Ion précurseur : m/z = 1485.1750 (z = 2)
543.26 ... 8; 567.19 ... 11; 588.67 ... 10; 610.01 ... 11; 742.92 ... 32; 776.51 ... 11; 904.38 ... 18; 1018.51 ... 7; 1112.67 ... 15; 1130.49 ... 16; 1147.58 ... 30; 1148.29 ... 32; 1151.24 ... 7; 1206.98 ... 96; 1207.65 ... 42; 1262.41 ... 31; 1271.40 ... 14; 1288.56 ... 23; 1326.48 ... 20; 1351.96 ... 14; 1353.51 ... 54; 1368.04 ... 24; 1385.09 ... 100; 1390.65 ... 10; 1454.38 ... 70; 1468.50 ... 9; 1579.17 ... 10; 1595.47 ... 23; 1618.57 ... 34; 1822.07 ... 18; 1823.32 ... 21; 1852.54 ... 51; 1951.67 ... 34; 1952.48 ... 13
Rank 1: VTEVQPGDQYSM[+15.9949]EVQDENQTSAITQR (99%)
Modifications: oxidation on M12 | Chemical formula: C121H193N35O50S | Calculated mass: 2968.3356 Da | Share of listed intensity explained: 51% | Protein's organism: Homo sapiens | Measured neutral mass: 2968.335 Da
Marked peaks: 776.51 [y(7)], 904.38 [y(8)], 1018.51 [y(9)], 1130.49 [y(10)-NH3 or y(19)++], 1147.58 [y(10)], 1206.98 [y(21)++], 1262.41 [y(11)], 1271.40 [y(22)++], 1385.09 [y(24)++], 1390.65 [y(12)], 1618.57 [y(14)], 1852.54 [y(16)], 1951.67 [b(17)], 1952.48 [b(17) iso1]

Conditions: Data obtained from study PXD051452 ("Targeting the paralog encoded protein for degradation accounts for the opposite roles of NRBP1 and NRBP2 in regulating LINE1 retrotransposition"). The analysed material came from Homo sapiens. The sample: strain: MCF-7; material: cells; extract: immunoprecipitate, in-gel trypsin digest. Digest: trypsin. Expect fragment mass errors of up to 0.5 m/z.